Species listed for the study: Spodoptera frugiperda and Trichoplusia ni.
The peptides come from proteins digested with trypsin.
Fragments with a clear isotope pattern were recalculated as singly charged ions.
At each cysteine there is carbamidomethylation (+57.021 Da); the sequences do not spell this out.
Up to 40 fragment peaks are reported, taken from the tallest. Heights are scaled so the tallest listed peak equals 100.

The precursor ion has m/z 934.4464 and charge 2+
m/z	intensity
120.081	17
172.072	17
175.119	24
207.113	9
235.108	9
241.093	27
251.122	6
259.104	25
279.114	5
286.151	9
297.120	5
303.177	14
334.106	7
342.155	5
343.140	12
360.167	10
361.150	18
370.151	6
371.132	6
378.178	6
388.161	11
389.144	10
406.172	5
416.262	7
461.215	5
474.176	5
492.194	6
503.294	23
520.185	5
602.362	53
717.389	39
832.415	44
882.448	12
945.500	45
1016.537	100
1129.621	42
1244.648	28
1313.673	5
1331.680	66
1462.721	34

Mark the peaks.
175.12 y(1); 303.18 y(2); 416.26 y(3); 503.29 y(4); 602.36 y(5); 717.39 y(6); 832.42 y(7); 945.50 y(8); 1016.54 y(9); 1129.62 y(10); 1244.65 y(11); 1331.68 y(12); 1462.72 y(13); 172.07 b(2); 259.10 b(3); 406.17 b(4); 286.15 y(2)-NH3; 1313.67 y(12)-H2O; 241.09 b(3)-H2O; 388.16 b(4)-H2O; 389.14 b(4)-NH3; 520.19 b(5)-NH3; 378.18 a(4); 207.11 int SF-CO; 235.11 int SF; 251.12 int FM-CO; 279.11 int FM; 334.11 int MSD; 120.08 imm F

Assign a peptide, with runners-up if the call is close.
{"GNSFMSDIAIDDVSIQR": "99%"}